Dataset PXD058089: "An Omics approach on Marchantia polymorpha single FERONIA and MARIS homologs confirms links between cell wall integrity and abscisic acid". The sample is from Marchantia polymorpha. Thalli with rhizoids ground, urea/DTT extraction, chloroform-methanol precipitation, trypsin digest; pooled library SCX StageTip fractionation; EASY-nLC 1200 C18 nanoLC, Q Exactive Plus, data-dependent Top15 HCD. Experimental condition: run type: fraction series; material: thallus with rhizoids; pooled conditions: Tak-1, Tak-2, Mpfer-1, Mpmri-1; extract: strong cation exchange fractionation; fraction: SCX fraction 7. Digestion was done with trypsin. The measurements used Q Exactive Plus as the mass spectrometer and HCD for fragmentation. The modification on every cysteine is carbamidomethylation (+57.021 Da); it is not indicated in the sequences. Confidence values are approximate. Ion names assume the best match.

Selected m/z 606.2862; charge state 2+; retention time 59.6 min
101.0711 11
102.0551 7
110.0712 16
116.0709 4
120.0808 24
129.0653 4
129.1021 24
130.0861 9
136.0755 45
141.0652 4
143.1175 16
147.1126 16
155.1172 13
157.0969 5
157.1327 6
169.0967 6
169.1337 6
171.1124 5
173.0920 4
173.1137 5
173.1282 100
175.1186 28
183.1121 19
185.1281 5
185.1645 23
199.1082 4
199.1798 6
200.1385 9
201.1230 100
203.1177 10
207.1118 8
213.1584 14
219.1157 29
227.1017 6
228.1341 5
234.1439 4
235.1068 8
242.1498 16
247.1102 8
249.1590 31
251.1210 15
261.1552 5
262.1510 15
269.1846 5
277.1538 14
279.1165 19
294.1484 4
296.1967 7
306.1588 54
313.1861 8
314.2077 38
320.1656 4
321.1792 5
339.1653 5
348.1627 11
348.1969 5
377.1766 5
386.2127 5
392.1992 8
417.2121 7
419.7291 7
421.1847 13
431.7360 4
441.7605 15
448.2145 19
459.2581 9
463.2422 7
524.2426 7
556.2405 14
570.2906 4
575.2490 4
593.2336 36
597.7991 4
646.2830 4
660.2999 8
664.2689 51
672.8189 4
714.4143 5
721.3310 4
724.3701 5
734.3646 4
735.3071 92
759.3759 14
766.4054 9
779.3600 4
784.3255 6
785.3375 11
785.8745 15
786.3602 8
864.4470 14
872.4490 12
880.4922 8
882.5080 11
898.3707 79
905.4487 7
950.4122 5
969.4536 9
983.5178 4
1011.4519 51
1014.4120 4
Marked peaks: y1+ +R 175.1186; y2+ +M 306.1588; y3+ +D 421.1847; y5+ +GD 593.2336; y6+ +A 664.2689; y7+ +A 735.3071; y8+ +Y 898.3707; y9+ +L 1011.4519; b2+ +SI 201.1230; b3+ +L 314.2077; b2-H2O+ 183.1121; b3-H2O+ 296.1967; b4-H2O+ 459.2581; a2+ 173.1282; int AG-CO 101.0711; int AG 129.0653; int YA-CO 207.1118; int YA 235.1068; int LY-CO 249.1590; int LY 277.1538; immonium Y 136.0755
Top candidate: SILYAAGDDMR - highly likely, 90%
Mods: none
Calculated mass: 1210.5652 Da
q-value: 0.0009
Order not shown by the fragments: S1-I2, G7-D8